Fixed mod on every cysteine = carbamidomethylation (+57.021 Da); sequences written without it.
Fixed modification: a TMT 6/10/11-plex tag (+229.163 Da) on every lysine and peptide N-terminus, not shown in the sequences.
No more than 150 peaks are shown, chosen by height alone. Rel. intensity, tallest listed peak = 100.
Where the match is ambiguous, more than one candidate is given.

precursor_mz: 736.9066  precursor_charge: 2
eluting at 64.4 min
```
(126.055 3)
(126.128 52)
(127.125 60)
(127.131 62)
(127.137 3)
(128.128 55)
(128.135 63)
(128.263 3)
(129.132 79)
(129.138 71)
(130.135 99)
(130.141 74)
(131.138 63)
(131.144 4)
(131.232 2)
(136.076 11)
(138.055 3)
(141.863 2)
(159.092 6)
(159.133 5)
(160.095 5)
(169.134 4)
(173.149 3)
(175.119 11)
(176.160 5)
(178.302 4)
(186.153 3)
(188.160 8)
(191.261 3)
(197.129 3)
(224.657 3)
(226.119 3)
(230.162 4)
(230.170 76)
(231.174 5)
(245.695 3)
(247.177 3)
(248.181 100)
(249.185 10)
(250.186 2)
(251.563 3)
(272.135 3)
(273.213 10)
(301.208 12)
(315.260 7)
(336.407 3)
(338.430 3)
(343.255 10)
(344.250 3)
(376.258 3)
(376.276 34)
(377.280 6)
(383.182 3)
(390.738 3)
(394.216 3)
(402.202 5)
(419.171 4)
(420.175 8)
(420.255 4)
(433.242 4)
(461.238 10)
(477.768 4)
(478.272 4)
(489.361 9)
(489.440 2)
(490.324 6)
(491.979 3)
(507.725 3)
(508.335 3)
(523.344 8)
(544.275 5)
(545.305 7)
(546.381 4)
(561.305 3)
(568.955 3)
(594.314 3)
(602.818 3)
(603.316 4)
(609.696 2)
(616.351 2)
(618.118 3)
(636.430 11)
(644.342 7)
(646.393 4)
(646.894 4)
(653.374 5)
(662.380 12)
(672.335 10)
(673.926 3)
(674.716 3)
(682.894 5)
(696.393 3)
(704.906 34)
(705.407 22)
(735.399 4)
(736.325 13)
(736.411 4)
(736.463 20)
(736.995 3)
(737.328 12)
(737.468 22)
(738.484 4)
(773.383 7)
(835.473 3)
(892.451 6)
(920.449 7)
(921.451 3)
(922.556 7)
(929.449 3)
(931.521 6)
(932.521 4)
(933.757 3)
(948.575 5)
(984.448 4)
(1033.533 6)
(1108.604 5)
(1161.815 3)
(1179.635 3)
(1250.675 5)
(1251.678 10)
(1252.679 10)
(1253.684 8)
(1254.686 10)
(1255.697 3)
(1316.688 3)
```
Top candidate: ACM(ox)QTFLK (prob. 0.90)
Modifications: oxidation on M3
Chemical formula: C59[13C]8H111N13[15N]2O17S2
Monoisotopic mass: 1471.7933 Da
Precursor error: +3.6 ppm
Intensity explained: 64%
Bond coverage: 5 of 7
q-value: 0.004
Protein: Dystonin (Dst, Q91ZU6)
Residues: 5143-5150
Species: Mus musculus
Marked peaks:
130.135: reporter ion
129.132: reporter ion
230.170: tag ion
130.141: reporter ion
129.138: reporter ion
131.138: reporter ion
128.135: reporter ion
127.131: reporter ion
127.125: reporter ion
128.128: reporter ion
126.128: reporter ion
704.906: precursor-CH4SO++
376.276: y1
705.407: precursor-CH4SO++ isotope
301.208: b1
636.430: y3
672.335: b4-CH4SO
273.213: a1
461.238: b2
489.361: y2
920.449: b6-CH4SO
773.383: b5-CH4SO
377.280: y1 isotope
1033.533: b7-CH4SO
948.575: y6-CH4SO
1108.604: y7-CH4SO
544.275: b3-CH4SO
231.174: tag ion isotope
433.242: a2
131.144: reporter ion
984.448: b6
921.451: b6-CH4SO isotope
127.137: reporter ion

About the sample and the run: The sample derives from Mus musculus. Sample conditions: material: spinal cord, Triton X-100 insoluble fraction; extract: 0.5% Triton X-100 insoluble fraction. The proteins underwent trypsin digestion. Mass spectrometer used: Orbitrap Fusion Lumos.